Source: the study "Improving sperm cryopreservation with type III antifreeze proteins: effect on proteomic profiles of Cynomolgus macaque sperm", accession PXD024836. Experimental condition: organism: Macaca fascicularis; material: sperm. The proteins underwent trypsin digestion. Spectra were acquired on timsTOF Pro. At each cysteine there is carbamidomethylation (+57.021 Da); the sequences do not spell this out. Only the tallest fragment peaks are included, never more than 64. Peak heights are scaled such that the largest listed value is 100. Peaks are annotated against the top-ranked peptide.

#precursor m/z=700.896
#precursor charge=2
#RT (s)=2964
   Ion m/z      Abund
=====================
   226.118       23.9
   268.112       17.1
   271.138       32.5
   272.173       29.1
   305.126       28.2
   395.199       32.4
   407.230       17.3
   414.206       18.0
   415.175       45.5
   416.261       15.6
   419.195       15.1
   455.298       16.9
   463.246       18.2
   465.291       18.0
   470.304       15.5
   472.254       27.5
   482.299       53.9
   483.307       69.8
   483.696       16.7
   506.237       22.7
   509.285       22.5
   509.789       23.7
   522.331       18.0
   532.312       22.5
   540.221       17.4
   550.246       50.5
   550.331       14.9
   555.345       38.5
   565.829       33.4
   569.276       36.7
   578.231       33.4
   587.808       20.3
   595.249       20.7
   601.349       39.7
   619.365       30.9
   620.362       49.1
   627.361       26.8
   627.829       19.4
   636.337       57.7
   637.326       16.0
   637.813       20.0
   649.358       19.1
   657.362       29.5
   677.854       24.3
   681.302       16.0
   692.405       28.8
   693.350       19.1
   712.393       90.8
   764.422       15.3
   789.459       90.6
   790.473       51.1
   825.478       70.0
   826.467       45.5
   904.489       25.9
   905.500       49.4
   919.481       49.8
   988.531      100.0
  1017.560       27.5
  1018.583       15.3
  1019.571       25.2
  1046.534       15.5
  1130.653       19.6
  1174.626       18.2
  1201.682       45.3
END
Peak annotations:
789.459 y7
482.299 y4
919.481 b9
1201.682 y11
601.349 y11^2
565.829 y10^2
271.138 b3
619.365 y5
272.173 y2
1017.560 y9
904.489 y8
509.789 y9^2 13C
509.285 y9^2
1130.653 y10
764.422 b8-H2O
Interpretation: AQALLDGLHPLPR [firm]
Modified residues: none
Monoisotopic mass: 1399.7936 Da
Share of listed intensity explained: 26%
Bonds covered: 8 of 12
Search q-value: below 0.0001
Measured neutral mass: 1399.777 Da
Cleavage: one end was not made by the enzyme
Residues the ladder does not order: A1-Q2, G7-L8, P10-L11, P12-R13